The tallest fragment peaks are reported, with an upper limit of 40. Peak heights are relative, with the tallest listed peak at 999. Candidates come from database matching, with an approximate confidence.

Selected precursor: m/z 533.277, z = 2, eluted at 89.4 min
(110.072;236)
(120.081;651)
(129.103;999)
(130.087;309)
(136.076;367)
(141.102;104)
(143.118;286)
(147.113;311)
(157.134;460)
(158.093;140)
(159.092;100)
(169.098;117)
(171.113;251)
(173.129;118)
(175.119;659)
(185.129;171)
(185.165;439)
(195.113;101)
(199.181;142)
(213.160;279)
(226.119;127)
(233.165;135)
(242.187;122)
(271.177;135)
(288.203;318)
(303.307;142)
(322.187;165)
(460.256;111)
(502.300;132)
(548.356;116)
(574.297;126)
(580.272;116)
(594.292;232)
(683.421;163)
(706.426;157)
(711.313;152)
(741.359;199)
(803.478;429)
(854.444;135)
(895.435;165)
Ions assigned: y1 = 175.12 | F immonium = 120.08 | a2 = 143.12 | b2 = 171.11 | y7 = 895.44 | y2 = 322.19 | y5 = 711.31 | y1-NH3 = 158.09 | y4 = 580.27
Ranking:
1) AVALMEEFR - 0.99
PTMs: none
Chemical formula: C47H76N12O14S
Matched intensity: 27%
Bond coverage: 5 of 8
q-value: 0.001
Protein match: Dynein axonemal heavy chain 11 (Dnah11, E9Q7N9)
Residues: 3805-3813
Residues the ladder does not order: A1-V2, A3-L4

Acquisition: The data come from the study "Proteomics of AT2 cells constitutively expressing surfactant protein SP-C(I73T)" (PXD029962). Sample origin: Mus musculus. Conditions of this sample: strain: C57BL/6J; material: isolated lung alveolar type 2 cells; genotype: wild type (WT/CreERT). The protease here was trypsin. The mass spectrometer used was Q Exactive HF, with HCD as the fragmentation method.